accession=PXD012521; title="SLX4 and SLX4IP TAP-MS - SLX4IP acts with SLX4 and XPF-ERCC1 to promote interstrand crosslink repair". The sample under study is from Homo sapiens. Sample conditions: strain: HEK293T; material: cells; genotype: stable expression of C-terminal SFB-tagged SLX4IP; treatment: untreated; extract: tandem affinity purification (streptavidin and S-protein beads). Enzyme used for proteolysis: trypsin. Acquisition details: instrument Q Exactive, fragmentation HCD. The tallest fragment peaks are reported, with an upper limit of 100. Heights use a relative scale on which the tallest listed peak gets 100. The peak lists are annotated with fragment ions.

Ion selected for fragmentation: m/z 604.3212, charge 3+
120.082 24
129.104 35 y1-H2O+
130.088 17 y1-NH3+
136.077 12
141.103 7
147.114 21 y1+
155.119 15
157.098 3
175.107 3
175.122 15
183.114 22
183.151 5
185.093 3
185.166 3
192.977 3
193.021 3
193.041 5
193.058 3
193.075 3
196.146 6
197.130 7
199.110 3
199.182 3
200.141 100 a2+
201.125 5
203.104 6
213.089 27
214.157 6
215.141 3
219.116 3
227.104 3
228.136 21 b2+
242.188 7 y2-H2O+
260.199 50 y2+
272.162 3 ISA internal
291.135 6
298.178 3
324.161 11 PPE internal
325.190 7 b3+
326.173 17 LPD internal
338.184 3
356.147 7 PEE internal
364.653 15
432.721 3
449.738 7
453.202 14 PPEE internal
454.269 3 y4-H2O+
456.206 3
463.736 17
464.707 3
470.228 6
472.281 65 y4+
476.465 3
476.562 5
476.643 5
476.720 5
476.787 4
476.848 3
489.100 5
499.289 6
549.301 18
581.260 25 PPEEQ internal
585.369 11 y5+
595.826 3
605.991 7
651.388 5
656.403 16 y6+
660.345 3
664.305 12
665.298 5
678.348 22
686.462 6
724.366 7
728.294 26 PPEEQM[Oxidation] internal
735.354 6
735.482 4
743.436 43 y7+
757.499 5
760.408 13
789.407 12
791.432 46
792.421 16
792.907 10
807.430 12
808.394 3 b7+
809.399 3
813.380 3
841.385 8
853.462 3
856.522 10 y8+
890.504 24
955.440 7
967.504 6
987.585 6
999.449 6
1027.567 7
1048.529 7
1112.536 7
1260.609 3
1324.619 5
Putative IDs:
  NLPPEEQM[Oxidation]ISALPDIK - 0.99
Calculated monoisotopic mass: 1809.9183 Da; Precursor error: +13.0 ppm; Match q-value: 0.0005; From protein: Protein phosphatase 1G (PPM1G, O15355); Neutral mass: 1809.942 Da